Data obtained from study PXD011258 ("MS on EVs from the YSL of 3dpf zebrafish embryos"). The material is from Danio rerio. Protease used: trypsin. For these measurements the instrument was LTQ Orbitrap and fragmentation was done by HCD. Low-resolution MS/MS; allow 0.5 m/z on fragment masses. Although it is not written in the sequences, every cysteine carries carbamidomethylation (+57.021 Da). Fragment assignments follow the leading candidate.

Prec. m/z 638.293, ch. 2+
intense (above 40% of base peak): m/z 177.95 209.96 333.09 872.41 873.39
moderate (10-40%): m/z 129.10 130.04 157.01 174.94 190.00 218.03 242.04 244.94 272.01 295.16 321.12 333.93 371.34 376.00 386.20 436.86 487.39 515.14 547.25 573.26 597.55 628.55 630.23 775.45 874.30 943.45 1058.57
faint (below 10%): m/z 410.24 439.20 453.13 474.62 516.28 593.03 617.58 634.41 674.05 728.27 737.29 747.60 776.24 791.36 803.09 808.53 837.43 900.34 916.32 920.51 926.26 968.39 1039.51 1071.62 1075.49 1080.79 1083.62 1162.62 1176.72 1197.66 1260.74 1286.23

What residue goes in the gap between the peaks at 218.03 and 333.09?
The spacing comes out at 115.06. That corresponds to aspartate (D), residue mass 115.03.

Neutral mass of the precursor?
M = (m/z − 1.00728) × 2 = 1274.571 Da.

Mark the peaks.
174.94 (y1), 272.01 (y2), 386.20 (y3), 515.14 (y4), 775.45 (y6), 872.41 (y7), 436.86 (y7²⁺), 943.45 (y8), 1058.57 (y9), 218.03 (b2), 333.09 (b3), 157.01 (y1-H2O), 630.23 (b6-H2O), 1083.62 (b10-H2O), 190.00 (a2), 376.00 (a4), 516.28 (y4+i), 873.39 (y7+i)

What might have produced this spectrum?
GCDAPFIENPR - secure, 99%

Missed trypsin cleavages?
No.

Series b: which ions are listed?
b2 and b3.

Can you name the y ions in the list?
y1, y2, y3, y4, y6, y7, y8 and y9.

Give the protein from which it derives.
Integrin beta (itgb5, Q1MSX8), residues 99 to 109.